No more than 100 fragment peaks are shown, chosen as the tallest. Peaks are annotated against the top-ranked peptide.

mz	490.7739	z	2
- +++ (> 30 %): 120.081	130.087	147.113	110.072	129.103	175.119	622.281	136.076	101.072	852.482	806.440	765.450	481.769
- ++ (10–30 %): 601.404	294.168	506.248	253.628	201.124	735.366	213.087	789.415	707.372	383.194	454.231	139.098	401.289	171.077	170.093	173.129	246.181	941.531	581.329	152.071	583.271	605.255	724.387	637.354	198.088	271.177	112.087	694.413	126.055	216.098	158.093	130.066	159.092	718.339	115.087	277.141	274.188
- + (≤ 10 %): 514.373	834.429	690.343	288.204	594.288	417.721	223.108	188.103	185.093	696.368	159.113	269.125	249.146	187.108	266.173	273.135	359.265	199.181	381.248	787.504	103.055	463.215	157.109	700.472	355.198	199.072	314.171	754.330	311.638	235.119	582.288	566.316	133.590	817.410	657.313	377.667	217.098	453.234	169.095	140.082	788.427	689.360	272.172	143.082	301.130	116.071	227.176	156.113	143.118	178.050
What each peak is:
130.087,y1-NH3
147.113,y1
129.103,y1-H2O
622.281,b6
101.072,a1
852.482,y8
806.440,a8
765.450,y7
481.769,precursor-H2O++
735.366,b7
707.372,a7
383.194,b4-NH3
454.231,b5-NH3
246.181,y2
581.329,y5
605.255,b6-NH3
198.088,b2-H2O
694.413,y6
216.098,b2
718.339,b7-NH3
834.429,b8
594.288,a6
188.103,a2
269.125,b3-H2O
359.265,y3
199.072,b2-NH3
817.410,b8-NH3
Peptide candidates:
  QSALAELVK plus a sodium ion in place of a proton (+21.982 Da), site not determined - strong
Organism: Equus caballus; Neutral mass: 979.533 Da

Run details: This sample is of Equus caballus origin. Experimental condition: material: synovial fluid; extract: native (no depletion). The proteins underwent trypsin digestion. The measurements were made on Q Exactive.